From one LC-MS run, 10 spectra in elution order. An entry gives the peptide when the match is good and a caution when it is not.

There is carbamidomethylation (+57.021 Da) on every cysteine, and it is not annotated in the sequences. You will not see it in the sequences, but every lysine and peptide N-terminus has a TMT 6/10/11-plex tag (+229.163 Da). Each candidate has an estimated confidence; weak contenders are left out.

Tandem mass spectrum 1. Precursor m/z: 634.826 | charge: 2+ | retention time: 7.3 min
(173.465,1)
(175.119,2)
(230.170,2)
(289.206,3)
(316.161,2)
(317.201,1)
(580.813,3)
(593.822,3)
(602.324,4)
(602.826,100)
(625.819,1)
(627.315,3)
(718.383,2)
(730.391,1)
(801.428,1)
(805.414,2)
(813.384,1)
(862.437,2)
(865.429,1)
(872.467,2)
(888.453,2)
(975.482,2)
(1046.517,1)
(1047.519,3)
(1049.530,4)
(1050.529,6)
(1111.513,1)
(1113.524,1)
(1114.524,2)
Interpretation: SM(+15.99)SSVGAATGR (0.90)
PTMs: oxidation on M2
Chemical formula: C47[13C]4H90N15[15N]O19S
Theoretical neutral mass: 1267.6393 Da
Cleavages seen: 5 of 10
Precursor neutral mass: 1267.637 Da
Marked peaks: 175.119 -> y1+; 718.383 -> y8+; 805.414 -> y9+; 317.201 -> b1+; 865.429 -> b7+; 316.161 -> y3-NH3+; 888.453 -> y10-CH4SO+; 730.391 -> b6-CH4SO+; 801.428 -> b7-CH4SO+; 872.467 -> b8-CH4SO+; 289.206 -> a1+; 602.826 -> parent-CH4SO++; 625.819 -> parent-H2O++; 230.170 -> whole tag

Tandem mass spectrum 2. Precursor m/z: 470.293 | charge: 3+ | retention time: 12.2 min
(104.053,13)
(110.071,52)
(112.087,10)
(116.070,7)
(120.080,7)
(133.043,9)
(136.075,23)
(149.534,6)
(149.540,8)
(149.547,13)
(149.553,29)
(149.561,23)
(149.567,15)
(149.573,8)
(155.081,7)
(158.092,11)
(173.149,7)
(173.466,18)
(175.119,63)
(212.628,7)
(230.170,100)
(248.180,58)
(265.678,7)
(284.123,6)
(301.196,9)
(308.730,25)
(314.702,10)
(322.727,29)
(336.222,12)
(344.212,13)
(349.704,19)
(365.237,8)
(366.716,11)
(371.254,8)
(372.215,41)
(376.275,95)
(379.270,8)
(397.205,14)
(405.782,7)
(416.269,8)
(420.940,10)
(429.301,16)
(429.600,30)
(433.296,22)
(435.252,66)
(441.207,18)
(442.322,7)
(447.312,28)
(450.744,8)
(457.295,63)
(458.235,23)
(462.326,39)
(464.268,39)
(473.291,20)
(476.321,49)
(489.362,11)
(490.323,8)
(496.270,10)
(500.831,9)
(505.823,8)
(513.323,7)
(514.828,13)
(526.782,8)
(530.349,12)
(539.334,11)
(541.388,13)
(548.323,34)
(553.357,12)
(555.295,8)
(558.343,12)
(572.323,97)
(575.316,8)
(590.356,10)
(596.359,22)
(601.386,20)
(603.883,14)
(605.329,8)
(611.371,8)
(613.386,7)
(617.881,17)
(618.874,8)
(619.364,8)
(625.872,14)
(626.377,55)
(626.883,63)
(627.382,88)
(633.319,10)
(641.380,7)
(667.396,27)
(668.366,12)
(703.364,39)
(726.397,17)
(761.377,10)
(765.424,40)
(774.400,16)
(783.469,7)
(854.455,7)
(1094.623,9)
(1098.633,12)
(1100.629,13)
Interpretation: GKPPLPGER (0.90)
PTMs: only the fixed ones
Chemical formula: C58[13C]8H111N15[15N]2O16
Theoretical neutral mass: 1407.8604 Da
Cleavages seen: 5 of 8
Precursor neutral mass: 1407.857 Da
Marked peaks: 175.119 -> y1+; 458.235 -> y4+; 668.366 -> y6+; 765.424 -> y7+; 322.727 -> b2++; 371.254 -> b3++; 476.321 -> b5++; 553.357 -> b7++; 617.881 -> b8++; 158.092 -> y1-NH3+; 441.207 -> y4-NH3+; 112.087 -> imm. R-NH3; 230.170 -> whole tag

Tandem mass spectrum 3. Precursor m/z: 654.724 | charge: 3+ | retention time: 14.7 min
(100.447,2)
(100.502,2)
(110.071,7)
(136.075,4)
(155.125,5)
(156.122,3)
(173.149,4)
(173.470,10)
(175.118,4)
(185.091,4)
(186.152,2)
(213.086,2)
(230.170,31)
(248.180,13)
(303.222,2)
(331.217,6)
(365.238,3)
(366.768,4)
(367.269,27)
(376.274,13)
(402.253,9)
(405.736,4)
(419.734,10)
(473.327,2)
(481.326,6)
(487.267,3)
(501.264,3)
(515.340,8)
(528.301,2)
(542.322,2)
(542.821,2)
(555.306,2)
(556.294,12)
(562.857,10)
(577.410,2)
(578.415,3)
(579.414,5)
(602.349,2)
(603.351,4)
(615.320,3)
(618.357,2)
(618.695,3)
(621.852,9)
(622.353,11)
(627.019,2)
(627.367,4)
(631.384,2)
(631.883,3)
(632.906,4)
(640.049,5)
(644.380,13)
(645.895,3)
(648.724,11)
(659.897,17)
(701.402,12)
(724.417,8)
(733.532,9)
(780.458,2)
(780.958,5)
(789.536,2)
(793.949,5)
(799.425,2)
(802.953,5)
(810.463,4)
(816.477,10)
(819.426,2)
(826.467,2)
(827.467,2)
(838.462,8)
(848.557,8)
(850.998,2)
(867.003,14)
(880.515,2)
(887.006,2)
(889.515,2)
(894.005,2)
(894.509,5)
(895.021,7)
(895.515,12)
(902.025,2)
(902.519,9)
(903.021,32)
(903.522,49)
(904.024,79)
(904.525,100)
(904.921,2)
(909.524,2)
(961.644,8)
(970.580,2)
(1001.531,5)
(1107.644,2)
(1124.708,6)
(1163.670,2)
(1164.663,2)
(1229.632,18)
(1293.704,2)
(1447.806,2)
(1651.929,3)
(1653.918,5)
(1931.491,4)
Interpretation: TAIEGHYIDKK (0.99)
PTMs: only the fixed ones
Chemical formula: C81[13C]12H151N18[15N]3O24
Theoretical neutral mass: 1961.1554 Da
Cleavages seen: 10 of 10
Precursor neutral mass: 1961.150 Da
Marked peaks: 376.274 -> y1+; 733.532 -> y2+; 367.269 -> y2++; 848.557 -> y3+; 961.644 -> y4+; 481.326 -> y4++; 1124.708 -> y5+; 562.857 -> y5++; 631.384 -> y6++; 659.897 -> y7++; 724.417 -> y8++; 780.958 -> y9++; 816.477 -> y10++; 331.217 -> b1+; 402.253 -> b2+; 515.340 -> b3+; 644.380 -> b4+; 701.402 -> b5+; 838.462 -> b6+; 419.734 -> b6++; 1001.531 -> b7+; 501.264 -> b7++; 1229.632 -> b9+; 615.320 -> b9++; 793.949 -> b10++; 303.222 -> a1+; 810.463 -> a6+; 648.724 -> parent-H2O+++; 110.071 -> imm. H; 136.075 -> imm. Y; 230.170 -> whole tag; 631.883 -> y6++ iso1

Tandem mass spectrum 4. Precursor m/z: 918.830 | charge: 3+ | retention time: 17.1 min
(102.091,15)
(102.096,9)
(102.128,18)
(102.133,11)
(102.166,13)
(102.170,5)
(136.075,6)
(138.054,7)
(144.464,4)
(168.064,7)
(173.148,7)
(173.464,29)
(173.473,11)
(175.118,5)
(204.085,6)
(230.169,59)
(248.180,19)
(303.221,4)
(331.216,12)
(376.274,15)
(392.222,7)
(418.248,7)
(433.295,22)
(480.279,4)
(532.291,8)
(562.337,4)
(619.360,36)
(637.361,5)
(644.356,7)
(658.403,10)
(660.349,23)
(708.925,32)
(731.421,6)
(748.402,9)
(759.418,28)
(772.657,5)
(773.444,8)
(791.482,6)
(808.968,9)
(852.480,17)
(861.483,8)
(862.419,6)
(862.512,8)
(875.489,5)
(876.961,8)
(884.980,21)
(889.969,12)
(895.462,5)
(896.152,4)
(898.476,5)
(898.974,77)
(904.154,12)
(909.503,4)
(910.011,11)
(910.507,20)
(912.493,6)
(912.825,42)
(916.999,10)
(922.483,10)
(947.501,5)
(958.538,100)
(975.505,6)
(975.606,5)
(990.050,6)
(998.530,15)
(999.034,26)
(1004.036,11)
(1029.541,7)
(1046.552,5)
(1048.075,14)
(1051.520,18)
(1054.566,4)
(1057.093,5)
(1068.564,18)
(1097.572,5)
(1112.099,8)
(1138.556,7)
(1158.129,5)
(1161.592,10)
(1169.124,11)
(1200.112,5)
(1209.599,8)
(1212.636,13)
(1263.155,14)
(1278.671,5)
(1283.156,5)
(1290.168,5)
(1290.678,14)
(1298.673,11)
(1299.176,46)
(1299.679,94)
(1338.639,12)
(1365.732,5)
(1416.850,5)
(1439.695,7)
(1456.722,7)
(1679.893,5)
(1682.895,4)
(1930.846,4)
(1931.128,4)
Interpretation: TSNQVYESAETKPLEGEGK (0.99)
PTMs: only the fixed ones
Chemical formula: C111[13C]12H199N26[15N]3O41
Theoretical neutral mass: 2753.4692 Da
Cleavages seen: 18 of 18
Precursor neutral mass: 2753.468 Da
Marked peaks: 376.274 -> y1+; 433.295 -> y2+; 562.337 -> y3+; 619.360 -> y4+; 748.402 -> y5+; 861.483 -> y6+; 958.538 -> y7+; 658.403 -> y8++; 1416.850 -> y9+; 708.925 -> y9++; 773.444 -> y10++; 808.968 -> y11++; 852.480 -> y12++; 916.999 -> y13++; 998.530 -> y14++; 1048.075 -> y15++; 1112.099 -> y16++; 1169.124 -> y17++; 1212.636 -> y18++; 331.216 -> b1+; 418.248 -> b2+; 532.291 -> b3+; 660.349 -> b4+; 759.418 -> b5+; 922.483 -> b6+; 1051.520 -> b7+; 1138.556 -> b8+; 1209.599 -> b9+; 1338.639 -> b10+; 1439.695 -> b11+; 898.974 -> b12++; 947.501 -> b13++; 1004.036 -> b14++; 1068.564 -> b15++; 1161.592 -> b17++; 889.969 -> b12-H2O++; 303.221 -> a1+; 731.421 -> a5+; 912.825 -> parent-H2O+++; 136.075 -> imm. Y; 230.169 -> whole tag; 999.034 -> y14++ iso1

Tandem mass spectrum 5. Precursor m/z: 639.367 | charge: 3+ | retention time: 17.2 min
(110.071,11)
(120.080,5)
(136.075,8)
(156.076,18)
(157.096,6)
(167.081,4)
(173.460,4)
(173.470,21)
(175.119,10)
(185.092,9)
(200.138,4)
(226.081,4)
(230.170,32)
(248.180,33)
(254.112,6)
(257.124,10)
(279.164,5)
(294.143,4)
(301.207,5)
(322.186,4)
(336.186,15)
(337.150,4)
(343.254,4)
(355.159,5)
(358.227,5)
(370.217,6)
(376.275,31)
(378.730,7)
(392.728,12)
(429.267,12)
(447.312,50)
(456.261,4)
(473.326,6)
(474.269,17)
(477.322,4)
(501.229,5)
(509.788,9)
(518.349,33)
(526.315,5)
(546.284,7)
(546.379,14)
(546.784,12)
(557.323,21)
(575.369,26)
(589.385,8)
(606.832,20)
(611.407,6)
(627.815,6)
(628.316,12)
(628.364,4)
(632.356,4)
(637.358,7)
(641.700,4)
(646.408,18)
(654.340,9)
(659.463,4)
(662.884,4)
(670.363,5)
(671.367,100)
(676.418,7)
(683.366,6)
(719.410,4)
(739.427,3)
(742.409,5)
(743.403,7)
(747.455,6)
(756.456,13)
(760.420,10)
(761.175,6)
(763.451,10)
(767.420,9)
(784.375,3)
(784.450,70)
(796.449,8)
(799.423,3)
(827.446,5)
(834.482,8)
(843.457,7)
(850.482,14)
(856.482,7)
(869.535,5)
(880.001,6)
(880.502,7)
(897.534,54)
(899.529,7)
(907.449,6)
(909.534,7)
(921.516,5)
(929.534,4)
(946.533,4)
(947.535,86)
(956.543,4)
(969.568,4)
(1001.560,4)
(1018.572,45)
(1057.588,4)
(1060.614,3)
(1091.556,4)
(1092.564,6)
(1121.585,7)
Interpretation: AVDAAVAAAATAGDVGK (0.35)
Precursor neutral mass: 1915.079 Da
Marked peaks: 376.275 -> y1+; 947.535 -> y8+; 474.269 -> y8++; 1018.572 -> y9+; 509.788 -> y9++; 301.207 -> b1+; 880.502 -> b8-H2O+; 230.170 -> whole tag

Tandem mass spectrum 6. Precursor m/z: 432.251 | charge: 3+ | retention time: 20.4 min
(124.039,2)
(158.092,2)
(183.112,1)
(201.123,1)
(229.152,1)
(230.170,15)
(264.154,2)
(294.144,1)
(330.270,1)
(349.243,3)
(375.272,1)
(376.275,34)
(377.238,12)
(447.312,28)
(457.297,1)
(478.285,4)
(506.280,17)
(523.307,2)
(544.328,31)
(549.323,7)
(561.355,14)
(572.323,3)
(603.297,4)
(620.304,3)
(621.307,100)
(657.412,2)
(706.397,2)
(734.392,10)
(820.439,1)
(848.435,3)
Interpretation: FEDLNAK (0.99)
PTMs: only the fixed ones
Chemical formula: C53[13C]8H97N11[15N]2O17
Theoretical neutral mass: 1293.7334 Da
Cleavages seen: 6 of 6
Precursor neutral mass: 1293.731 Da
Marked peaks: 376.275 -> y1+; 447.312 -> y2+; 561.355 -> y3+; 377.238 -> b1+; 506.280 -> b2+; 621.307 -> b3+; 734.392 -> b4+; 848.435 -> b5+; 544.328 -> y3-NH3+; 657.412 -> y4-NH3+; 603.297 -> b3-H2O+; 349.243 -> a1+; 478.285 -> a2+; 706.397 -> a4+; 820.439 -> a5+; 230.170 -> whole tag

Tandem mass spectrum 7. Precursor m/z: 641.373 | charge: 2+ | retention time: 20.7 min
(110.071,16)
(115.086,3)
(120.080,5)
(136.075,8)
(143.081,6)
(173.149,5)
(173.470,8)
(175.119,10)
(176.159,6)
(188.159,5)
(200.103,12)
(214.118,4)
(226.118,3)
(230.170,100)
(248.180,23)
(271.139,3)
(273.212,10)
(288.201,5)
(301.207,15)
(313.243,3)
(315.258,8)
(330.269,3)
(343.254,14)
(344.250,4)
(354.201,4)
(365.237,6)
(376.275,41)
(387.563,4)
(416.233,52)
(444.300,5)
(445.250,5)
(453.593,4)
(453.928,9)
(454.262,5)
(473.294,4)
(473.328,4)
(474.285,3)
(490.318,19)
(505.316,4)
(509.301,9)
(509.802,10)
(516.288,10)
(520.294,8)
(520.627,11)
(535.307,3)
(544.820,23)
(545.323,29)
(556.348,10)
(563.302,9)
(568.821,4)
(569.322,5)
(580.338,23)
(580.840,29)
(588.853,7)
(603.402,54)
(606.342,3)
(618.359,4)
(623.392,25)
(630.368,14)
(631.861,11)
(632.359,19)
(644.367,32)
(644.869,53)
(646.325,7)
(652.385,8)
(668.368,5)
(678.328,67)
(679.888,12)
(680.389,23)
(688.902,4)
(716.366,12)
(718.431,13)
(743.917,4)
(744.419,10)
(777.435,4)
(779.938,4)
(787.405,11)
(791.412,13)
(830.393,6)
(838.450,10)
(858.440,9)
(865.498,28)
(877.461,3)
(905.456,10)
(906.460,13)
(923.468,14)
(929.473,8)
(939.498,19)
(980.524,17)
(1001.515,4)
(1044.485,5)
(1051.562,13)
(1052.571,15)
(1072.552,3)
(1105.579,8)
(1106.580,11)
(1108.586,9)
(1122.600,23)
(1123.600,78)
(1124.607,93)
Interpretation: ADFDLNK as its M+1 isotope (0.80)
Precursor neutral mass: 1280.731 Da (M+1 peak)
Marked peaks: 376.275 -> y1+; 490.318 -> y2+; 603.402 -> y3+; 718.431 -> y4+; 865.498 -> y5+; 980.524 -> y6+; 301.207 -> b1+; 416.233 -> b2+; 563.302 -> b3+; 678.328 -> b4+; 791.412 -> b5+; 905.456 -> b6+; 473.294 -> y2-NH3+; 273.212 -> a1+; 535.307 -> a3+; 877.461 -> a6+; 631.861 -> parent-H2O++; 120.080 -> imm. F; 230.170 -> whole tag; 632.359 -> parent-H2O++ iso1; 906.460 -> b6+ iso1

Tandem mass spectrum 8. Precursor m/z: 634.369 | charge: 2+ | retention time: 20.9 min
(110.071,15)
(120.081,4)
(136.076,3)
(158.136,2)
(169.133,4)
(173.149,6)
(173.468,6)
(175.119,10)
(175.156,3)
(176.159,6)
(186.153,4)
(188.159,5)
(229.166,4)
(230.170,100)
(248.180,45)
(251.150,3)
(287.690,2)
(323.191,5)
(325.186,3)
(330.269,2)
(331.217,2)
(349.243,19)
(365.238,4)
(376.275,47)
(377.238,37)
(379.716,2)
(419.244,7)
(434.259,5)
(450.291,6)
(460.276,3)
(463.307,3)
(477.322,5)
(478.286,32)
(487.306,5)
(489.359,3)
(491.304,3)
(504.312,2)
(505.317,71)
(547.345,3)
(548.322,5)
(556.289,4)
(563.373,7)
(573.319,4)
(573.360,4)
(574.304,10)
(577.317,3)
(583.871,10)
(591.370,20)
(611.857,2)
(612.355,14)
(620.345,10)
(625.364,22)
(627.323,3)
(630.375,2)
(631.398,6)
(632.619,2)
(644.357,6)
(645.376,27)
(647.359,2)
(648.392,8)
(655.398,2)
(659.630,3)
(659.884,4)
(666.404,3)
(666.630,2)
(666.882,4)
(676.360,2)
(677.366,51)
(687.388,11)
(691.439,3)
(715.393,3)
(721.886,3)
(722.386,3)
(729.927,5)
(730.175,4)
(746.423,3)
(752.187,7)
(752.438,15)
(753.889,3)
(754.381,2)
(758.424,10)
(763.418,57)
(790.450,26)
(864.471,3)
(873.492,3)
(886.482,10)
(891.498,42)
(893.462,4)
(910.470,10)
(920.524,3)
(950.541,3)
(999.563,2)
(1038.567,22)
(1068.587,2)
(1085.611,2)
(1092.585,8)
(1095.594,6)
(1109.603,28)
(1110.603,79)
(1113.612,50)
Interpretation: FTIGDEK (0.99)
PTMs: only the fixed ones
Chemical formula: C52[13C]8H96N10[15N]2O17
Theoretical neutral mass: 1266.7225 Da
Cleavages seen: 6 of 6
Precursor neutral mass: 1266.723 Da
Marked peaks: 376.275 -> y1+; 505.317 -> y2+; 620.345 -> y3+; 677.366 -> y4+; 790.450 -> y5+; 891.498 -> y6+; 377.238 -> b1+; 478.286 -> b2+; 591.370 -> b3+; 648.392 -> b4+; 763.418 -> b5+; 487.306 -> y2-H2O+; 873.492 -> y6-H2O+; 460.276 -> b2-H2O+; 573.360 -> b3-H2O+; 630.375 -> b4-H2O+; 349.243 -> a1+; 450.291 -> a2+; 563.373 -> a3+; 625.364 -> parent-H2O++; 120.081 -> imm. F; 230.170 -> whole tag

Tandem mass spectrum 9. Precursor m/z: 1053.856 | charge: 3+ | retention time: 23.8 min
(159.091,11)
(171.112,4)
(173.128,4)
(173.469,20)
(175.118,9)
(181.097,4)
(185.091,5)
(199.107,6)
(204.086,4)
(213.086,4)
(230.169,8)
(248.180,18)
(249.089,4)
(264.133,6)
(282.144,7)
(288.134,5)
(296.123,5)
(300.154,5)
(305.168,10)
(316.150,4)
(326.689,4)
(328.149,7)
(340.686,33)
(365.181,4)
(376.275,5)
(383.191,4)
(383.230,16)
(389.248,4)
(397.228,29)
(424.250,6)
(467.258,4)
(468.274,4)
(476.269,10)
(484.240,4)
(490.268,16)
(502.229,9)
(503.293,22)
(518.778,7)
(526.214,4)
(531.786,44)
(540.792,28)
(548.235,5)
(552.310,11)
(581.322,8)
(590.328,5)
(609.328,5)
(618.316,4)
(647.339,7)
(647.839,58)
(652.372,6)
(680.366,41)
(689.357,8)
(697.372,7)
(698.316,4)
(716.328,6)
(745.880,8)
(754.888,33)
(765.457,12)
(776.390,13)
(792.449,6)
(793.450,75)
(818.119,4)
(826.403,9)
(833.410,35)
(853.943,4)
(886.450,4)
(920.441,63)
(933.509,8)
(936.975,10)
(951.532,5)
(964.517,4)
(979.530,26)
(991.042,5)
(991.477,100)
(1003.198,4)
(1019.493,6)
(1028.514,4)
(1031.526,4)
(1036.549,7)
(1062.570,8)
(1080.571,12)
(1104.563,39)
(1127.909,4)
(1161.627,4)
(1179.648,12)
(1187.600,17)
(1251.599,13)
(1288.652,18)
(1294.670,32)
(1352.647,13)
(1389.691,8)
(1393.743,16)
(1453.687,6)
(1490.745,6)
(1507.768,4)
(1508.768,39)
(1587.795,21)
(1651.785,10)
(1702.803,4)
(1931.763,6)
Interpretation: GHQGAIWTVDVDPTTTM(+15.99)IASGSADNTIR (0.99)
PTMs: oxidation on M17
Chemical formula: C131[13C]4H216N37[15N]O47S
Theoretical neutral mass: 3158.5505 Da
Cleavages seen: 24 of 27
Precursor neutral mass: 3158.546 Da
Marked peaks: 175.118 -> y1+; 389.248 -> y3+; 503.293 -> y4+; 618.316 -> y5+; 689.357 -> y6+; 776.390 -> y7+; 833.410 -> y8+; 920.441 -> y9+; 991.477 -> y10+; 1104.563 -> y11+; 1251.599 -> y12+; 1352.647 -> y13+; 1453.687 -> y14+; 1651.785 -> y16+; 826.403 -> y16++; 424.250 -> b2+; 552.310 -> b3+; 609.328 -> b4+; 305.168 -> b4++; 680.366 -> b5+; 340.686 -> b5++; 793.450 -> b6+; 397.228 -> b6++; 979.530 -> b7+; 490.268 -> b7++; 1080.571 -> b8+; 540.792 -> b8++; 1179.648 -> b9+; 590.328 -> b9++; 1294.670 -> b10+; 647.839 -> b10++; 1393.743 -> b11+; 697.372 -> b11++; 1508.768 -> b12+; 754.888 -> b12++; 853.943 -> b14++; 1187.600 -> y12-CH4SO+; 1288.652 -> y13-CH4SO+; 1389.691 -> y14-CH4SO+; 1062.570 -> b8-H2O+; 531.786 -> b8-H2O++; 1161.627 -> b9-H2O+; 581.322 -> b9-H2O++; 1490.745 -> b12-H2O+; 745.880 -> b12-H2O++; 1587.795 -> b13-H2O+; 1019.493 -> b17-H2O++; 652.372 -> a5+; 765.457 -> a6+; 951.532 -> a7+; 171.112 -> int PT-CO; 181.097 -> int PT-H2O; 185.091 -> int DP-CO; 199.107 -> int PT; 213.086 -> int DP; 249.089 -> int TM(+15.99); 282.144 -> int PTT-H2O; 288.134 -> int WT; 300.154 -> int PTT; 316.150 -> int TVD; 502.229 -> int WTVD; 548.235 -> int PTTTM(+15.99); 159.091 -> imm. W; 230.169 -> whole tag

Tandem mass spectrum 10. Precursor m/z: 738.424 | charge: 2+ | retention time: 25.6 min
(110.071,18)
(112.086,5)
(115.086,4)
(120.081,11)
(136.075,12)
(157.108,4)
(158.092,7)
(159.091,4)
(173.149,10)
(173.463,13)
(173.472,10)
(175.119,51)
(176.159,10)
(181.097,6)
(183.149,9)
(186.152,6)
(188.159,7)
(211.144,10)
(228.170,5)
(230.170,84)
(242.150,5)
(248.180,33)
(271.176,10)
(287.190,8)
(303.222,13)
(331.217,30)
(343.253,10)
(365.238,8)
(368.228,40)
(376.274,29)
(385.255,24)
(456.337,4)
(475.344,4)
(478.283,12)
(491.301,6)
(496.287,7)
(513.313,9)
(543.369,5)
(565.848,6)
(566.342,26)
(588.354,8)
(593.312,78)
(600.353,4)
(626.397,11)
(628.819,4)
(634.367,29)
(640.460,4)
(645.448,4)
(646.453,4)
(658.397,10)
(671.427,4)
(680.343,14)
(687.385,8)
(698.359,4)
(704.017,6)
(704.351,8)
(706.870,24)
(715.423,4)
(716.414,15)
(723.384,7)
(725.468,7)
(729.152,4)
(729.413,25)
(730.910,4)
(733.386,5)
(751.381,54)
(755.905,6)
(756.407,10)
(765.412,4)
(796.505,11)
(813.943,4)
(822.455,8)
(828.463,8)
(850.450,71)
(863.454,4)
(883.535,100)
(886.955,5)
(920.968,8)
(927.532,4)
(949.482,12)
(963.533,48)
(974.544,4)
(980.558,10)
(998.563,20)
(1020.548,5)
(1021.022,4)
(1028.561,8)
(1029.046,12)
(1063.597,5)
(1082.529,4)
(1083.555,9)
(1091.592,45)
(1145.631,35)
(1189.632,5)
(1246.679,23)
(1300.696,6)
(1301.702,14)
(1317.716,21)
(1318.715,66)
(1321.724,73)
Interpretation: TFDSAVLQPLR (0.99)
PTMs: only the fixed ones
Chemical formula: C64[13C]4H111N16[15N]O19
Theoretical neutral mass: 1474.8347 Da
Cleavages seen: 9 of 10
Precursor neutral mass: 1474.833 Da
Marked peaks: 175.119 -> y1+; 385.255 -> y3+; 513.313 -> y4+; 626.397 -> y5+; 725.468 -> y6+; 796.505 -> y7+; 883.535 -> y8+; 998.563 -> y9+; 1145.631 -> y10+; 331.217 -> b1+; 478.283 -> b2+; 593.312 -> b3+; 680.343 -> b4+; 751.381 -> b5+; 850.450 -> b6+; 963.533 -> b7+; 1091.592 -> b8+; 157.108 -> y1-H2O+; 158.092 -> y1-NH3+; 271.176 -> y2-NH3+; 368.228 -> y3-NH3+; 496.287 -> y4-NH3+; 980.558 -> y9-H2O+; 303.222 -> a1+; 723.384 -> a5+; 822.455 -> a6+; 1063.597 -> a8+; 729.413 -> parent-H2O++; 183.149 -> int PL-CO; 211.144 -> int PL; 242.150 -> int LQ; 112.086 -> imm. R-NH3; 120.081 -> imm. F; 230.170 -> whole tag

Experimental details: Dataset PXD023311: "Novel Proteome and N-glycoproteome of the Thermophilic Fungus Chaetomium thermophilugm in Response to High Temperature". The sample is from Thermochaetoides thermophila. Sample conditions: strain: CGMCC 3.17990; material: mycelium; medium: CCM medium; time: 3 days growth; temperature: 30, 50 and 55 °C mixed in one TMT set; fraction: 16. Digested with trypsin. MS2 spectra: HCD, acquired on Q Exactive Plus.